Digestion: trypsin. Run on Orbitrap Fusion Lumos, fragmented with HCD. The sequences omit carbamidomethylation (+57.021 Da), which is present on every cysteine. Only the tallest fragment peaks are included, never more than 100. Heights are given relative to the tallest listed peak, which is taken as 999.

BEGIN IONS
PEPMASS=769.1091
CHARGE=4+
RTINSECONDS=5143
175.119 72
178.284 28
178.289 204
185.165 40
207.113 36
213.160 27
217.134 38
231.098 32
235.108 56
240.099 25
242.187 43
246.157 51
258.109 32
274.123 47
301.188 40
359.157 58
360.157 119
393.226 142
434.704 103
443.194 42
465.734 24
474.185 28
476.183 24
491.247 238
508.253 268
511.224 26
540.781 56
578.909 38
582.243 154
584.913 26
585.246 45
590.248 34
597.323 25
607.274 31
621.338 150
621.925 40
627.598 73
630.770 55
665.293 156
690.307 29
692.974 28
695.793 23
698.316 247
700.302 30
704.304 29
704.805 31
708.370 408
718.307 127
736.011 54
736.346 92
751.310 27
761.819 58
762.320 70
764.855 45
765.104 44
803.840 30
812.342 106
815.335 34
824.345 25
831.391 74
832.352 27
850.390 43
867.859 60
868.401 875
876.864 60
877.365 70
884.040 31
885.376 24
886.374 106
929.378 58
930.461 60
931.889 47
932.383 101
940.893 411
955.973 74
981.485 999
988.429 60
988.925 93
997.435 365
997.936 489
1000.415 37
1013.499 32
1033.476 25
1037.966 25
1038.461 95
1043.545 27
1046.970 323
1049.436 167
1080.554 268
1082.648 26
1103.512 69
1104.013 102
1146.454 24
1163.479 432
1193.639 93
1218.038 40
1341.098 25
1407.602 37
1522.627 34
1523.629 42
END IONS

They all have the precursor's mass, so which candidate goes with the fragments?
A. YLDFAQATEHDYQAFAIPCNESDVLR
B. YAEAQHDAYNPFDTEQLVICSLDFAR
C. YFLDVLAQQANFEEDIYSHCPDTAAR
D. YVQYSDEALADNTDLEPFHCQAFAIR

It is B, YAEAQHDAYNPFDTEQLVICSLDFAR. Matched b and y ions by option: 1 for A, 34 for B, 3 for C and 2 for D.

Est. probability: 0.99
Assignments: 175.119 y1 | 185.165 LV-CO internal | 207.113 a2 | 213.160 LV internal | 231.098 TE internal | 235.108 b2 | 240.099 EQ-H2O internal | 246.157 y2 | 258.109 EQ internal | 274.123 IC internal | 359.157 TEQ internal | 360.157 PFD internal | 393.226 y3 | 434.704 y7^2 | 474.185 DTEQ internal | 476.183 CSLD internal | 491.247 y8^2 | 508.253 y4 | 540.781 y9^2 | 582.243 b10^2 | 590.248 PFDTE internal | 597.323 y10^2 | 621.338 y5 | 630.770 b11^2 | 695.793 b12-NH3^2 | 700.302 b6 | 704.304 b12^2 | 704.805 b12^2 13C | 708.370 y6 | 718.307 PFDTEQ internal | 761.819 b13^2 | 762.320 b13^2 13C | 764.855 prec-NH3^4 | 765.104 prec-NH3^4 13C | 812.342 b14^2 | 815.335 b7 | 850.390 y7-H2O | 867.859 b15-H2O^2 | 868.401 y7 | 876.864 b15^2 | 877.365 b15^2 13C | 886.374 b8 | 931.889 b16-H2O^2 | 932.383 b16-NH3^2 | 940.893 b16^2 | 955.973 y16^2 | 981.485 y8 | 988.429 b17-H2O^2 | 988.925 b17-NH3^2 | 997.435 b17^2 | 997.936 b17^2 13C | 1037.966 b18-H2O^2 | 1038.461 b18-NH3^2 | 1046.970 b18^2 | 1049.436 b9 | 1080.554 y9 | 1103.512 b19^2 | 1104.013 b19^2 13C | 1146.454 b10-NH3 | 1163.479 b10 | 1193.639 y10 | 1218.038 b21-H2O^2 | 1341.098 b23^2 | 1407.602 b12 | 1522.627 b13 | 1523.629 b13 13C